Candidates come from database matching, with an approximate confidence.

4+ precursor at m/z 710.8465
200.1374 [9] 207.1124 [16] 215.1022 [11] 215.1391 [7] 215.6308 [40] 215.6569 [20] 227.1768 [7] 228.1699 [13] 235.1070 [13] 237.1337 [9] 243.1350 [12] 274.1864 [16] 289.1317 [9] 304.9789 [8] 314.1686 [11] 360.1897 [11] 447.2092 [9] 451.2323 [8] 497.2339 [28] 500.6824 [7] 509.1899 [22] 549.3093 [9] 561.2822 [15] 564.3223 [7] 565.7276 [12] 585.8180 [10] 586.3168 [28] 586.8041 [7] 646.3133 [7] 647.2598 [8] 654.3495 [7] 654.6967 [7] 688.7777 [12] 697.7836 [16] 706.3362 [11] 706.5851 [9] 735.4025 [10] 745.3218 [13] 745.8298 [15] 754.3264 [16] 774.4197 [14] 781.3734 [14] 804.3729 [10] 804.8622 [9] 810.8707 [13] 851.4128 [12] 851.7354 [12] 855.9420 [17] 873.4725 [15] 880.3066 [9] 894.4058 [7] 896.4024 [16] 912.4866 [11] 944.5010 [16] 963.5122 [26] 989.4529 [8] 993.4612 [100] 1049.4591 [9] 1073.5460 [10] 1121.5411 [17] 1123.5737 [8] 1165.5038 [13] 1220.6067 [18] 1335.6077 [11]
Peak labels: 274.1864 (y2); 781.3734 (y6); 896.4024 (y7); 993.4612 (y8); 497.2339 (y8(2+)); 1121.5411 (y9); 561.2822 (y9(2+)); 1220.6067 (y10); 774.4197 (y13(2+)); 855.9420 (y14(2+)); 912.4866 (y15(2+)); 654.3495 (y16(3+)); 851.4128 (y21(3+)); 289.1317 (b2); 880.3066 (b7); 509.1899 (b8(2+)); 565.7276 (b9(2+)); 647.2598 (b10(2+)); 697.7836 (b11(2+)); 754.3264 (b12(2+)); 810.8707 (b13(2+)); 500.6824 (b8-NH3(2+)); 688.7777 (b11-H2O(2+)); 745.3218 (b12-H2O(2+)); 745.8298 (b12-NH3(2+)); 706.3362 (precursor-H2O(4+)); 706.5851 (precursor-NH3(4+)); 215.1391 (int. TL); 228.1699 (int. VK)
Ranking:
  C[+57.0215]KDDEMTHLYTLIVKPDNTYEVR (confidence 0.99)
Calculated monoisotopic mass: 2839.3521 Da
Error: +1.7 ppm
Matched intensity: 53%
Bond coverage: 13 of 22
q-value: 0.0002
Residues whose order the peaks leave open: C1-K2, D3-T7, N18-E21, V22-R23

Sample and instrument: Proteins were subjected to digestion with trypsin. MS/MS on Q Exactive HF-X, fragmentation by HCD.